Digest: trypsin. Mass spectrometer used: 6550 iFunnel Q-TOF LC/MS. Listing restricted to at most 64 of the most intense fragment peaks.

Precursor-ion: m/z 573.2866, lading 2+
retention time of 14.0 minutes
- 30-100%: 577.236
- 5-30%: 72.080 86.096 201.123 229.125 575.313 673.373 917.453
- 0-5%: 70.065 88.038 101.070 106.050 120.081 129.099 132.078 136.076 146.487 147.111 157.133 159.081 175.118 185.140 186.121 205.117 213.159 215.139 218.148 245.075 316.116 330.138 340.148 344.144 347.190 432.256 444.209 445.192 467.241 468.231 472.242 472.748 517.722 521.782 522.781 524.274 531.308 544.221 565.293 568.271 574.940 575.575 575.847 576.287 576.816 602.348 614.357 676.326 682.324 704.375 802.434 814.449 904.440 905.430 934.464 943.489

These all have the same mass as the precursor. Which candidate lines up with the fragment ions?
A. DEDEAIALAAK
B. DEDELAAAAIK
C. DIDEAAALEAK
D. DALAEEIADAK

Result: C, DIDEAAALEAK. Matched b and y ion counts: 3 for A, 2 for B, 9 for C and 2 for D.

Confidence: 0.99
Peak annotations: 147.111 y(1), 218.148 y(2), 347.190 y(3), 531.308 y(5), 602.348 y(6), 673.373 y(7), 802.434 y(8), 917.453 y(9), 344.144 b(3), 544.221 b(5), 88.038 a(1), 201.123 a(2), 86.096 imm. L/I